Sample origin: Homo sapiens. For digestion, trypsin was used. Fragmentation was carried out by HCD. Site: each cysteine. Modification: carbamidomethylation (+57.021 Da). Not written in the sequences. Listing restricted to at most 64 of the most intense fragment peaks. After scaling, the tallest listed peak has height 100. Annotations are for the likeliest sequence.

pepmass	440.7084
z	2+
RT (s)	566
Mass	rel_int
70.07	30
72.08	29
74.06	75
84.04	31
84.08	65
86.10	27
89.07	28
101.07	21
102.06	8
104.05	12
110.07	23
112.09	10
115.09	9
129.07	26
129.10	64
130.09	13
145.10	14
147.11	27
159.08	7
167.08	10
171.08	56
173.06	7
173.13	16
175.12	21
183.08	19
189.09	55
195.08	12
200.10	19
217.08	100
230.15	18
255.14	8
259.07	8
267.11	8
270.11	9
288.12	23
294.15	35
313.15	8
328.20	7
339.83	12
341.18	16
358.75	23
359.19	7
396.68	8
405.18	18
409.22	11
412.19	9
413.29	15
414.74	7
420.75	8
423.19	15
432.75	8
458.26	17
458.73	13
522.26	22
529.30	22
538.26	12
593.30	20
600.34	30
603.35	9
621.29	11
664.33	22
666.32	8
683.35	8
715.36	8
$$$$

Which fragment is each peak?
V immonium (72.08), a1 (74.06), E-18 immonium (84.04), K-17 immonium (84.08), E immonium (102.06), M immonium (104.05), y1-18 (129.10), y1-17 (130.09), y1 (147.11), a2 (189.09), b2 (217.08), y2-64 (230.15), b3-18 (270.11), b3 (288.12), y2 (294.15), y3-64 (359.19), y3-18 (405.18), y3 (423.19), y4-64 (458.26), y4 (522.26), y5-64 (529.30), y5 (593.30), y6-64 (600.34), y6 (664.33), y7-64 (715.36)

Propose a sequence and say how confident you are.
TDAAVEM[+15.9949]K, probability 0.99

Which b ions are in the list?
b2 and b3.

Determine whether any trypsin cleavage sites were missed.
No.

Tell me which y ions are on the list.
y1, y2, y3, y4, y5 and y6.